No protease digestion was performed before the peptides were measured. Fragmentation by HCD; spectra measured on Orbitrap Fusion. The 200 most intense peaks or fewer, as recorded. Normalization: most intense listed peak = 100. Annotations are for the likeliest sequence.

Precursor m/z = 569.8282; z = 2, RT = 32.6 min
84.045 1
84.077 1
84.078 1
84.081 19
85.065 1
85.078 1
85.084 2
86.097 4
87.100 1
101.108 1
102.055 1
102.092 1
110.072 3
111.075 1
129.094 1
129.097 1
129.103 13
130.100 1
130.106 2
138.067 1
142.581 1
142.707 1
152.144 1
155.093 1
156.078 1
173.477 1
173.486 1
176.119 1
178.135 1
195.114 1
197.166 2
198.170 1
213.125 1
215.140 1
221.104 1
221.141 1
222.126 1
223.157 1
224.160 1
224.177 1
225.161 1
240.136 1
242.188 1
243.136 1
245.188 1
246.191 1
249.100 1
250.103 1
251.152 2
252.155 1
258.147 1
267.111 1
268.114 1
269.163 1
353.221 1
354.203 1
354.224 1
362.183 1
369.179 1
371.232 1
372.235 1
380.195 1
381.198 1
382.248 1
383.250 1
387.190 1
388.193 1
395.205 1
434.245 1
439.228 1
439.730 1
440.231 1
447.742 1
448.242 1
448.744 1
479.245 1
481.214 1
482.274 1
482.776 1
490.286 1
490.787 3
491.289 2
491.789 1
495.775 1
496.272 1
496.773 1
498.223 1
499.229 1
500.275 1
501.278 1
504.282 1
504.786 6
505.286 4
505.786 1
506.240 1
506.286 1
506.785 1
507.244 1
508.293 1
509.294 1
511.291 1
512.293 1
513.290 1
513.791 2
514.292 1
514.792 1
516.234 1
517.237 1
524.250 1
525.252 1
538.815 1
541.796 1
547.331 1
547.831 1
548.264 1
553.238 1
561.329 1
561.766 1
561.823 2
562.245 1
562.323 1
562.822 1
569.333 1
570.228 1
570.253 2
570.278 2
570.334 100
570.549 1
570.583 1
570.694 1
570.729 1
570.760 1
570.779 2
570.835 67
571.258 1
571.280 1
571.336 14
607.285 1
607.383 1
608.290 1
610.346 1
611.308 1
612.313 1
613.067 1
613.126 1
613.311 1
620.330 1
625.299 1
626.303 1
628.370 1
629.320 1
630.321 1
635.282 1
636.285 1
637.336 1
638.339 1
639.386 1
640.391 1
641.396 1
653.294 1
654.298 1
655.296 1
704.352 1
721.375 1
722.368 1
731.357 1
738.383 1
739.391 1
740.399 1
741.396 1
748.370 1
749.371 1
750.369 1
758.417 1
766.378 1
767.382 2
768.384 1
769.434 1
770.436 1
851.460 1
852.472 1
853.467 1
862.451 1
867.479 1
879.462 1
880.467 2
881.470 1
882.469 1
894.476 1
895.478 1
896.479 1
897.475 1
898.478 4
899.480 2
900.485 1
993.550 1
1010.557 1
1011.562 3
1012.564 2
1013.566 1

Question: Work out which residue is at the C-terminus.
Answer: L/I, that is, leucine or isoleucine.

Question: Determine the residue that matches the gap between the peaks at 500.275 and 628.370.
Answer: The separation is 128.095, consistent with lysine (K) at residue mass 128.095.

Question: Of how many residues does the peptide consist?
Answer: Number of residues: 9.

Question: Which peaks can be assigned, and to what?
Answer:
y2 +LL	245.188
y3 +H	382.248
y4 +E	511.291
y5 +K	639.386
y7 +EE	897.475
y8 +L	1010.557
b2 +KL	242.188
b3 +E	371.232
b4 +E	500.275
b5 +K	628.370
b7 +EH	894.476
b7^2+	447.742
b8^2+ +L	504.282
y7-18	879.462
b2-18	224.177
b2-17	225.161
b3-18	353.221
b3-17	354.203
b7-17^2+	439.228
b8-17^2+	495.775
a1	101.108
imm(E-18)	84.045
imm(K-17)	84.081
imm(L/I)	86.097
imm(E)	102.055
imm(H)	110.072
imm(K-17) isotope	85.084
imm(L/I) isotope	87.100
imm(H) isotope	111.075
y2 isotope	246.191
b3-18 isotope	354.224

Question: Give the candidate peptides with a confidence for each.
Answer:
#1 KLEEKEHLL	near certain

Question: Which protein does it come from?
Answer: E3 ubiquitin-protein ligase BRE1A (RNF20, Q5VTR2), residues 804 to 812.

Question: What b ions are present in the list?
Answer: b2, b3, b4, b5, b7 and b8.